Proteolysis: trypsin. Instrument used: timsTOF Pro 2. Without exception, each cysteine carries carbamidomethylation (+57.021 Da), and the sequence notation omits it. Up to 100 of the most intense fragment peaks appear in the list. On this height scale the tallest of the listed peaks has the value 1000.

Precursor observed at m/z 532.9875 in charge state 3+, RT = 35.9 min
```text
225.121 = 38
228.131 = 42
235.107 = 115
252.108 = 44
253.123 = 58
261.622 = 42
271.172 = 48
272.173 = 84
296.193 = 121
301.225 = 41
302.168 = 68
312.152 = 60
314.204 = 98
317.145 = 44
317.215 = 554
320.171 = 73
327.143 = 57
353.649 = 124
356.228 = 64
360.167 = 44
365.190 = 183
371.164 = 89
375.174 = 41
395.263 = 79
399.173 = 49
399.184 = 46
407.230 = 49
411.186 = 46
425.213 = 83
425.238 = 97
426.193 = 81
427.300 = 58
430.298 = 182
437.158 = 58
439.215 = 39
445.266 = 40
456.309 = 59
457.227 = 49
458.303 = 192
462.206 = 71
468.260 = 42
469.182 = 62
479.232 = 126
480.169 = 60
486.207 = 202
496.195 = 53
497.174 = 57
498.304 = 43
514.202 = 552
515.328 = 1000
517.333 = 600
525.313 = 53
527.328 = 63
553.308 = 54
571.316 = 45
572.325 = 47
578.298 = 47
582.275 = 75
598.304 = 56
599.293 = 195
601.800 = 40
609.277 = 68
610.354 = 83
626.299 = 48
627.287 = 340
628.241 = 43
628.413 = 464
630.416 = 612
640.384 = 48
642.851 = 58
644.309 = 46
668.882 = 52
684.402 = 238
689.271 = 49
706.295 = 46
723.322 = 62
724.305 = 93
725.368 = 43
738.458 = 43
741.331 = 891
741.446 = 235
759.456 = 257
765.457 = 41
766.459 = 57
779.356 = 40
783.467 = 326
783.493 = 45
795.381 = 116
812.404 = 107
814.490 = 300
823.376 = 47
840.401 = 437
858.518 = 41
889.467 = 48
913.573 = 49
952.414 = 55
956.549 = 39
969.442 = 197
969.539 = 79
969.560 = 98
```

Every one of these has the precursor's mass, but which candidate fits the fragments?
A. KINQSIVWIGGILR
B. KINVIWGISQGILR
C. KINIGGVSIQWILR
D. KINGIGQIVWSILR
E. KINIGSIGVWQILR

The peptide is KINQSIVWIGGILR (A).

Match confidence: 0.99
Peaks accounted for: int. IGG (228.131); y2-NH3 (271.172); b3 (356.228); y4 (458.303); y5-NH3 (498.304); y5 (515.328); b5-H2O (553.308); b5 (571.316); y6 (628.413); b6 (684.402); b7-H2O (765.457); b7 (783.467); y7 (814.490); y8 (913.573); b8 (969.560)
Probably mixed in: DFNHINVELSLLGK, 3+, precursor 533.62. Ions: y3 (317.215); y4 (430.298); b4 (514.202); y5 (517.333); b5 (627.287); y6 (630.416); b6 (741.331); y7 (759.456); b7 (840.401); b8 (969.442)